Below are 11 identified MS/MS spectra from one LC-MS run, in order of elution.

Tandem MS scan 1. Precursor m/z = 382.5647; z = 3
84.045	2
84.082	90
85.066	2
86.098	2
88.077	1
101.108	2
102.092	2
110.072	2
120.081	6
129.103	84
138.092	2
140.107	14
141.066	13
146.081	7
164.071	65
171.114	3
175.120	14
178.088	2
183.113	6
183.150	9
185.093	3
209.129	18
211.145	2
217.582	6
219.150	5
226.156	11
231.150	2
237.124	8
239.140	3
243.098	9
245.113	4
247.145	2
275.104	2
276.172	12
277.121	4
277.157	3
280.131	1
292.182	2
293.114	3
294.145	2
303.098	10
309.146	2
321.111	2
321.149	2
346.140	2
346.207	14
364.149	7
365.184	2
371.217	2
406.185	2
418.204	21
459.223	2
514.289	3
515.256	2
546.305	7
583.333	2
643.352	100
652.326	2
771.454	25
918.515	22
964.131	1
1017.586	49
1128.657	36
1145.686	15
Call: KVFKPKGADR
Probability correct: 99%
Assignments:
643.35  y6+
84.08  imm. K-NH3
1017.59  y9+
771.45  y7+
918.52  y8+
418.20  y4+
1145.69  p+
175.12  y1+
546.31  y5+
120.08  imm. F
211.15  b2-NH3+
101.11  a1+
292.18  b5-NH3++

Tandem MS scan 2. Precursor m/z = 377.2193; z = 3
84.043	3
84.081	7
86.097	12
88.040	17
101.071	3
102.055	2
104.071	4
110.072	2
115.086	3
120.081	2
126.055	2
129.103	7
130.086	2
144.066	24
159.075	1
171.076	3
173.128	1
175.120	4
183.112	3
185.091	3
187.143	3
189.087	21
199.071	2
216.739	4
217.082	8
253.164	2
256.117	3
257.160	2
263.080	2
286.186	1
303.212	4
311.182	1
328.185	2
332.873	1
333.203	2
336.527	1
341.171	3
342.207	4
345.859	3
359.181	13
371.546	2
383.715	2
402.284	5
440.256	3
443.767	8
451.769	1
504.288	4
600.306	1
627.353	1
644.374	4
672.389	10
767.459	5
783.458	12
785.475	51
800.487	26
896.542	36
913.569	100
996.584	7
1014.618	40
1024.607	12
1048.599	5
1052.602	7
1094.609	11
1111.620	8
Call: DTIRNQVRK
Probability correct: 99%
Assignments:
913.57  y7+
1014.62  y8+
896.54  y7-NH3+
800.49  y6+
189.09  a2+
88.04  a1+
783.46  y6-NH3+
86.10  imm. L/I
217.08  b2+
129.10  y1-H2O+
84.08  imm. K-NH3
402.28  y3+
644.37  y5+
303.21  y2+
101.07  imm. Q
257.16  y4-NH3++
130.09  y1-NH3+
371.55  p-NH3+++
199.07  b2-H2O+
627.35  y5-NH3+
286.19  y2-NH3+
600.31  b5+

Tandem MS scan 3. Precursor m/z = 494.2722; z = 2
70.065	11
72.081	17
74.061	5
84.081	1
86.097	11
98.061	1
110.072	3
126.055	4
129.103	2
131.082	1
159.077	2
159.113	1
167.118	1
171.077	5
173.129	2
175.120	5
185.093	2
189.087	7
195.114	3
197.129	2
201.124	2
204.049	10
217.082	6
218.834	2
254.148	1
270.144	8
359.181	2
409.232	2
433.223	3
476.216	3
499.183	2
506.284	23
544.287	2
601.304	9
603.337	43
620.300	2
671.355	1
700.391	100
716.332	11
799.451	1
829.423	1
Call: STVPPPPHR
Probability correct: 99%
Assignments:
700.39  y6+
603.34  y5+
506.28  y4+
72.08  imm. V
70.07  imm. P
270.14  b3-H2O+
189.09  b2+
175.12  y1+
171.08  b2-H2O+
74.06  imm. T
195.11  internal PP
110.07  imm. H
201.12  internal TV
197.13  internal VP
409.23  y3+
173.13  internal TV-CO
167.12  internal PP-CO
799.45  y7+

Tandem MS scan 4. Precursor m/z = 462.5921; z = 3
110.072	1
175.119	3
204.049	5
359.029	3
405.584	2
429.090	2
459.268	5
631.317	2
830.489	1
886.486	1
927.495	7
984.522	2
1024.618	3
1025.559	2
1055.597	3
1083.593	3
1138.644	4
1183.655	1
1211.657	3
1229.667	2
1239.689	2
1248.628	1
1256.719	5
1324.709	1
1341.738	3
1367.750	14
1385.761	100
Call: ETLRRVGDGVQR
Probability correct: 99%
Assignments:
1385.76  p+
927.50  b8+
1256.72  y11+
459.27  y4+
1138.64  y10-NH3+
1211.66  b11+
175.12  y1+
1083.59  b10+
1055.60  a10+
984.52  b9+
631.32  y6+
1239.69  y11-NH3+
1025.56  y9-NH3+
1183.66  a11+
886.49  y8+

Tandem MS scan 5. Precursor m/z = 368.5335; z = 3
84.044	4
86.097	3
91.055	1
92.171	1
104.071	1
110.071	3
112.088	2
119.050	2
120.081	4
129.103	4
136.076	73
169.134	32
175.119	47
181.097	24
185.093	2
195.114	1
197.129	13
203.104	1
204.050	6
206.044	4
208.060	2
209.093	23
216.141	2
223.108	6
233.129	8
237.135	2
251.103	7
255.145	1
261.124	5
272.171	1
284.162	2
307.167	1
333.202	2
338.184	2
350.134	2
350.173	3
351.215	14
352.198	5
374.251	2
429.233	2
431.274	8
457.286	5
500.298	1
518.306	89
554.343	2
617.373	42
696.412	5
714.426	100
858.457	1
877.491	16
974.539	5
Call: EPYPVSGAKR
Probability correct: 99%
Assignments:
714.43  y7+
518.31  y5+
136.08  imm. Y
175.12  y1+
617.37  y6+
169.13  internal PV-CO
209.09  b2-H2O+
877.49  y8+
197.13  internal PV
431.27  y4+
233.13  internal PY-CO
696.41  y7-H2O+
974.54  y9+
261.12  internal PY
84.04  imm. E-H2O
112.09  imm. R-NH3
284.16  internal PVS
374.25  y3+
216.14  y4++
500.30  y5-H2O+

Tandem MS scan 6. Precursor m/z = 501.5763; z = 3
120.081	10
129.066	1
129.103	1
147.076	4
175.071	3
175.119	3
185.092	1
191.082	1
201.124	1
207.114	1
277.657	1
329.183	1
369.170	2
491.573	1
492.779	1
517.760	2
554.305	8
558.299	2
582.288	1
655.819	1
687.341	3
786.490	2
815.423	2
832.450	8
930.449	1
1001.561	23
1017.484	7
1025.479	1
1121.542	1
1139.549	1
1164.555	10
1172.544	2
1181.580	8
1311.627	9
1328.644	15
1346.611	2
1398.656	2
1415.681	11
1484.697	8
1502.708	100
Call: SSFFSDRGSGSRGR
Probability correct: 90%
Assignments:
1502.71  p+
1328.64  y12+
1415.68  y13+
120.08  imm. F
1164.56  y11-NH3+
1311.63  y12-NH3+
1181.58  y11+
832.45  y8+
1017.48  y10-NH3+
147.08  a2+
175.12  y1+
175.07  b2+
1398.66  y13-NH3+
815.42  y8-NH3+
517.76  y10++
582.29  y11-H2O++
655.82  y12-H2O++
930.45  y9-NH3+

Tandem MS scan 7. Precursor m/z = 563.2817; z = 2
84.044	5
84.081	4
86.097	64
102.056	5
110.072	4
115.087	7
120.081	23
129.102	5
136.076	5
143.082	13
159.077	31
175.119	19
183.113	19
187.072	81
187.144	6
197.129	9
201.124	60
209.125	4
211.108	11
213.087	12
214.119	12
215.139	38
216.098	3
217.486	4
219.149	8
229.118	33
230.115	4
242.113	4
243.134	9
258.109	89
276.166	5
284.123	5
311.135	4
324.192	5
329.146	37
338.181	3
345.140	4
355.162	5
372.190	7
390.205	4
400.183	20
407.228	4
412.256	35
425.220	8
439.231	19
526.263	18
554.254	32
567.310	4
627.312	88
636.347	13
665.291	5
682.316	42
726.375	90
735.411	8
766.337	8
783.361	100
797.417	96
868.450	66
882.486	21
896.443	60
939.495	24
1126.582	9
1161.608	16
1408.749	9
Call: DAAAAVTTSYR
Probability correct: 99%
Assignments:
797.42  y7+
726.38  y6+
258.11  b3+
627.31  y5+
187.07  b2+
868.45  y8+
201.12  internal VT
329.15  b4+
159.08  a2+
939.50  y9+
400.18  b5+
175.12  y1+
183.11  internal VT-H2O
526.26  y4+
143.08  internal AA
214.12  internal AAA
425.22  y3+
372.19  a5+
115.09  internal AA-CO
136.08  imm. Y
230.12  a3+
390.21  y7-H2O++
311.14  b4-H2O+
338.18  y2+

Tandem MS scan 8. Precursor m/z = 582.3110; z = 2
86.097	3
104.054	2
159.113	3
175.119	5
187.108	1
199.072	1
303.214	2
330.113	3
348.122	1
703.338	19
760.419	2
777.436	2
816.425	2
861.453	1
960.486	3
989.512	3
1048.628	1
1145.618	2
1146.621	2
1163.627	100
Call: SVAERVAFER
Probability correct: 90%
Assignments:
175.12  y1+
159.11  a2+
989.51  b9+
960.49  y8-NH3+
760.42  y6-NH3+
777.44  y6+
187.11  b2+

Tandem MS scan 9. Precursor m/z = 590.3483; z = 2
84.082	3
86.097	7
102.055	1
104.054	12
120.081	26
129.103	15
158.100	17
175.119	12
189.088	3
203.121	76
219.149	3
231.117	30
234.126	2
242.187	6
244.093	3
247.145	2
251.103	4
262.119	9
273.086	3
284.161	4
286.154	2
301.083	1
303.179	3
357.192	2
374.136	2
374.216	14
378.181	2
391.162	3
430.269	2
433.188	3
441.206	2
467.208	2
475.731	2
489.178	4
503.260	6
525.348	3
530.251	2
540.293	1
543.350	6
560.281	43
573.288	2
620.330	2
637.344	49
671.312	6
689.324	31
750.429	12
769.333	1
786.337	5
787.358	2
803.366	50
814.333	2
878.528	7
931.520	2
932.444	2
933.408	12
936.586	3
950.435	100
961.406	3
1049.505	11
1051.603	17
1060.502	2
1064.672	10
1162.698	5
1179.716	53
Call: STLKIPHVER
Probability correct: 90%
Assignments:
637.34  y5+
175.12  y1+
750.43  y6+
878.53  y7+
86.10  imm. L/I
543.35  b5+
284.16  b3-H2O+
189.09  b2+
84.08  imm. K-NH3
430.27  b4+
286.15  y2-H2O+
102.06  imm. E
540.29  y4+
Apparently also in the isolation window: MVFNEGEAQR/2 at m/z 590.78, with b2+ 231.12, y2+ 303.18, y3+ 374.22, y4+ 503.26, y5+ 560.28, y6+ 689.32, y7+ 803.37, y8+ 950.44, y9+ 1049.51

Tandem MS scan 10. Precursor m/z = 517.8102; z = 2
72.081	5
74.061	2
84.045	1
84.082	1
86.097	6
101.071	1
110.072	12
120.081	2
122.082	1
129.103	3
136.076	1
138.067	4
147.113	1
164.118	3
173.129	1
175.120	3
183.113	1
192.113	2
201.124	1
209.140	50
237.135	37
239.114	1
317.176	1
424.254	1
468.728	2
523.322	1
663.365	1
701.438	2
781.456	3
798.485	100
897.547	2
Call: HVPGVGLVTR
Probability correct: 90%
Assignments:
798.49  y8+
209.14  a2+
237.14  b2+
110.07  imm. H
86.10  imm. L/I
72.08  imm. V
175.12  y1+
781.46  y8-NH3+
897.55  y9+
74.06  imm. T
701.44  y7+
173.13  internal VT-CO
201.12  internal VT
523.32  internal PGVGLV
183.11  internal VT-H2O
424.25  internal PGVGL

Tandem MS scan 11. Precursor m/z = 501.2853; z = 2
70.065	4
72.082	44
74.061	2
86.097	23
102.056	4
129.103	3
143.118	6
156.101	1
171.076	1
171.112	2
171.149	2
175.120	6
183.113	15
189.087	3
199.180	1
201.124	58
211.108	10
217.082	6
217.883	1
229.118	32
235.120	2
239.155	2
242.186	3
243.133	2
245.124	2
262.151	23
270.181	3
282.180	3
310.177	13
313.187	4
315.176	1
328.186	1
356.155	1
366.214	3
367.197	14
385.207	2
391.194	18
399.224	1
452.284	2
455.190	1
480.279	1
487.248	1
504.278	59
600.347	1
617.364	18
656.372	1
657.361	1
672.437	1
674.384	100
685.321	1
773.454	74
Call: EVVGIIESR
Probability correct: 99%
Assignments:
674.38  y6+
773.45  y7+
504.28  y4+
201.12  a2+
72.08  imm. V
229.12  b2+
86.10  imm. L/I
262.15  y2+
391.19  y3+
617.36  y5+
367.20  b4-H2O+
310.18  b3-H2O+
211.11  b2-H2O+
143.12  internal GI-CO
175.12  y1+
217.08  internal ES
102.06  a1+
189.09  internal ES-CO
270.18  internal VGI
243.13  internal IE
245.12  y2-NH3+
171.11  internal GI
385.21  b4+
328.19  b3+
487.25  y4-NH3+
480.28  b5-H2O+
657.36  y6-NH3+
656.37  y6-H2O+

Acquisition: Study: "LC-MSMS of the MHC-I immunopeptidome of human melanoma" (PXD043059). The sample was taken from Homo sapiens. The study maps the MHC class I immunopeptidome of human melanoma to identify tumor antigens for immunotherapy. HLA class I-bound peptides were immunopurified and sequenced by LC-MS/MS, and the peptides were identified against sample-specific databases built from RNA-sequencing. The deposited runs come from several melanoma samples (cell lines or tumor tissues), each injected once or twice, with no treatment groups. Tissue or cell lysis in CHAPS buffer, MHC I immunoprecipitation with W6/32 antibody beads, acid elution, C18 stage-tip peptide isolation; nanoLC-MS/MS on Orbitrap (Q Exactive HF / HF-X), positive mode, data-dependent acquisition. Recorded for this sample: extract: MHC class I immunoprecipitated peptides. Measurement was carried out with no protease digestion.